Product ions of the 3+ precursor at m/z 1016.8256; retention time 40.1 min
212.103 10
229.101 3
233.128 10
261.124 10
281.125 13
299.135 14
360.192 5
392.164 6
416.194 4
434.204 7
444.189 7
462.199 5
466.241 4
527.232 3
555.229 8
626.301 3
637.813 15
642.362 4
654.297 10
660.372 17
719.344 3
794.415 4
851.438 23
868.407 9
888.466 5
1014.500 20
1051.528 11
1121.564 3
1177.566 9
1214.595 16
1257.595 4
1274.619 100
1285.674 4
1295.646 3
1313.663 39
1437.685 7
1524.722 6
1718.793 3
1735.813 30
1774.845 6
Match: KTAPYVPMYYVPNSYPYYGTNLYQR
Confidence: high
Elemental formula: C145H202N32O39S; Calculated monoisotopic mass: 3047.4528 Da; Mass error: +0.7 ppm; From protein: Kappa-casein (CSN3, P07498); Organism: Homo sapiens
Ions assigned: 466.241 y3, 794.415 y6, 851.438 y7, 1014.500 y8, 1177.566 y9, 1274.619 y10, 637.813 y10 2+, 1437.685 y11, 719.344 y11 2+, 1524.722 y12, 1735.813 y14, 868.407 y14 2+, 660.372 b6, 888.466 b8, 1051.528 b9, 1214.595 b10, 1313.663 b11, 1774.845 b15, 1257.595 y10-NH3, 1718.793 y14-NH3, 642.362 b6-H2O, 1295.646 b11-H2O, 1285.674 a11, 212.103 internal-PN, 229.101 internal-PM, 233.128 internal-PY-CO, 261.124 internal-PY, 281.125 internal-PNS-H2O, 299.135 internal-PNS, 360.192 internal-PYV, 392.164 internal-PMY, 462.199 internal-PNSY, 555.229 internal-PMYY, 654.297 internal-PMYYV

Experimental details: Sample from Homo sapiens. Fragmented using HCD.